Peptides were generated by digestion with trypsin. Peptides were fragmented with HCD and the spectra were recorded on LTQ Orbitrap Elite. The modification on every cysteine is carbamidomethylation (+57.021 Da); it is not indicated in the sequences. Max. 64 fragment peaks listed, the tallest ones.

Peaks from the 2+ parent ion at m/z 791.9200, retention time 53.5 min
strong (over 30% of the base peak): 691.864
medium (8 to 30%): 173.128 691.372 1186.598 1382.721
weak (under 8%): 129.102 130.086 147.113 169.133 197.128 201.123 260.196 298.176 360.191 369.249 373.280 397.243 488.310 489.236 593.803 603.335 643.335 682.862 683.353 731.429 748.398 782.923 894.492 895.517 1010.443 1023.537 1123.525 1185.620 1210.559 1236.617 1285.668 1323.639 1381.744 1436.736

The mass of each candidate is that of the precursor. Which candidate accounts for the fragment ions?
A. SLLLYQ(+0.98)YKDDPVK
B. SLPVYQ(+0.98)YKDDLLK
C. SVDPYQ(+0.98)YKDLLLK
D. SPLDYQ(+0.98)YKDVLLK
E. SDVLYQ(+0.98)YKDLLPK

Selected: B, SLPVYQ(+0.98)YKDDLLK. Matched b and y ions stand at 6 for A, 21 for B, 7 for C, 10 for D and 3 for E.

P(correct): 99%
Labelled peaks: y1-H2O at 129.102, y1-NH3 at 130.086, y1 at 147.113, PV-CO internal at 169.133, a2 at 173.128, PV internal at 197.128, b2 at 201.123, y2 at 260.196, b3 at 298.176, PVY internal at 360.191, a4 at 369.249, y3 at 373.280, b4 at 397.243, y4 at 488.310, PVYQ(+0.98) internal at 489.236, y9^2+ at 593.803, y5 at 603.335, y10^2+ at 643.335, y11-H2O^2+ at 682.862, y11-NH3^2+ at 683.353, y11^2+ at 691.864, y6 at 731.429, y12^2+ at 748.398, prec-H2O^2+ at 782.923, y7 at 894.492, y8 at 1023.537, y9 at 1186.598, b10 at 1210.559, y10 at 1285.668, b11 at 1323.639, y11 at 1382.721, b12 at 1436.736